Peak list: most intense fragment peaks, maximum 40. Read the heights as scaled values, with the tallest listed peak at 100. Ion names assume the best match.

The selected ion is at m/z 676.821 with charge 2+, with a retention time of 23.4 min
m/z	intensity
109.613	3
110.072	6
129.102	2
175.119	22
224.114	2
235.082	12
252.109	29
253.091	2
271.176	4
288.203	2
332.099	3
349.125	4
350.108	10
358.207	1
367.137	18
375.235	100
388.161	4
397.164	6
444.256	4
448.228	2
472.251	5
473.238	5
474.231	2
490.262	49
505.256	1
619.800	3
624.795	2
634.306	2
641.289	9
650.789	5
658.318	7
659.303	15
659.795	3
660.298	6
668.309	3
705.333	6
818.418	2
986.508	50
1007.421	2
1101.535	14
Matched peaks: 110.07 = imm. H; 175.12 = y1; 224.11 = a2; 235.08 = b2-NH3; 252.11 = b2; 253.09 = int HD; 349.13 = b3-H2O; 350.11 = b3-NH3; 367.14 = b3; 505.26 = y4; 619.80 = y11++; 668.31 = precursor-NH3++; 705.33 = y6; 818.42 = y7; 986.51 = y9; 1101.54 = y10
Peptide candidates:
* NHDPALAEQAMR (0.99)
Theoretical neutral mass: 1351.6303 Da; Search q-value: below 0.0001; Protein match: Transcriptional regulator, GntR family (Pden_5067, A1BC83); Species: Paracoccus denitrificans; Order not fixed by the main ion series: P4-A5, A7-E8, Q9-M11

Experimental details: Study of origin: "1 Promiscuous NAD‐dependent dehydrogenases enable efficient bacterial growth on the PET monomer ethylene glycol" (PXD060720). Derived from Paracoccus denitrificans SD1. Sample details: material: cells. For digestion, trypsin was used. Instrument and fragmentation method: Orbitrap Exploris 480, HCD.